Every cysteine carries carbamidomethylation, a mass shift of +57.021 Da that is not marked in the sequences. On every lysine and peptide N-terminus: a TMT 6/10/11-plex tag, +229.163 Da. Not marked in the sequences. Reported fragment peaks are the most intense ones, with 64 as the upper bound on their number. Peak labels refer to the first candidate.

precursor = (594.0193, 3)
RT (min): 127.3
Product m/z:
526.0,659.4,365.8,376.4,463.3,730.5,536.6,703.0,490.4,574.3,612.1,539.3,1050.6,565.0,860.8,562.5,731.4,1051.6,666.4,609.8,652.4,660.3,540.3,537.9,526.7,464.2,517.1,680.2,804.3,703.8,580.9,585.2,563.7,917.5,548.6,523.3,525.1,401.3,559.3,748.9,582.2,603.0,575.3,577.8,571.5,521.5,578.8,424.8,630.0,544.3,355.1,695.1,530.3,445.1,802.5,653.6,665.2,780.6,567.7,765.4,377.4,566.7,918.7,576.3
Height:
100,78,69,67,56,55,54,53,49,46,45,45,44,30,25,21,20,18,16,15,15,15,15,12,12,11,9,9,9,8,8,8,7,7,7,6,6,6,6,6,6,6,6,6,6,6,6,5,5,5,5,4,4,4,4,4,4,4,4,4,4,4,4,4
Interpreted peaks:
365.8 y5²⁺
376.4 y1
377.4 y1 13C
401.3 y6²⁺
463.3 y2
464.2 y2 13C
490.4 b6²⁺
526.0 b7²⁺
562.5 y3
574.3 b8²⁺
609.8 b9²⁺
612.1 y9²⁺
659.4 b10²⁺
703.0 b11²⁺
730.5 y5
731.4 y5 13C
1050.6 b7
1051.6 b7 13C
Top candidate: TLIYQMAPAVSK (confidence 99%)
Modifications: only the fixed ones
Calculated mass: 1779.0370 Da
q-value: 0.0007
Species: Homo sapiens
Neutral mass: 1779.036 Da
Order not shown by the fragments: T1-I3, Y4-M6

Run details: The sample was prepared from Homo sapiens. The proteins underwent trypsin digestion. Mass spectrometer: Orbitrap Fusion. Fragmentation method: CID. Fragment tolerance: 0.5 m/z.